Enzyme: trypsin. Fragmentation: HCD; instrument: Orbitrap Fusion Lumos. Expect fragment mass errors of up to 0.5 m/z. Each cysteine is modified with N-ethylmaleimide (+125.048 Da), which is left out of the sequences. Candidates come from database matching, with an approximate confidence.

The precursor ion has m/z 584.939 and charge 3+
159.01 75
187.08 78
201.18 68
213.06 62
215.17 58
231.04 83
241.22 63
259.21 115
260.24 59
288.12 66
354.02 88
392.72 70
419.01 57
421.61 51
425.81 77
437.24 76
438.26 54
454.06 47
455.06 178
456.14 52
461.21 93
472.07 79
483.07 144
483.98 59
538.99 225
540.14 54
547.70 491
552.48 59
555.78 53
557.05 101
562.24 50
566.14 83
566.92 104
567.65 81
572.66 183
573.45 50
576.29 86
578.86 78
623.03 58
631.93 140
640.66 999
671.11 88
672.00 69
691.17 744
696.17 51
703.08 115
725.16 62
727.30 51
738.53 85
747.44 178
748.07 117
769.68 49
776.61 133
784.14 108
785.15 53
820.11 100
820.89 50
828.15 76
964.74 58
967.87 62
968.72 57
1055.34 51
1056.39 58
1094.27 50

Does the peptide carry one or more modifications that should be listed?
Negative.

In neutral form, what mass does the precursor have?
Applying (m/z − 1.00728) × 3 yields 1751.795 Da.

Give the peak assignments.
* 288.12 = y2 +LR
* 419.01 = y3 +M
* 566.14 = y4 +F
* 703.08 = y5 +H
* 425.81 = y6++ +F
* 483.07 = y7++ +D
* 1094.27 = y8 +E
* 547.70 = y8++
* 640.66 = y9++ +W
* 691.17 = y10++ +T
* 461.21 = y10+++
* 748.07 = y11++ +L
* 259.21 = b2 +EE
* 631.93 = y9-H2O++
* 354.02 = b3-H2O
* 455.06 = b4-H2O
* 231.04 = a2
* 159.01 = imm(W)
* 456.14 = b4-H2O isotope

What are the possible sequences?
EELTWEDFHFMLR
How sure: 99%

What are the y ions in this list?
y2, y3, y4, y5, y6, y7, y8, y9, y10 and y11.

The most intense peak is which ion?
m/z 640.66 corresponds to y9++, i.e. the last 9 residues (WEDFHFMLR), charge 2+.

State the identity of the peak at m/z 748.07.
The annotation at m/z 748.07 is y11++, which stands for the last 11 residues (LTWEDFHFMLR), charge 2+.

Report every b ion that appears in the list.
b2.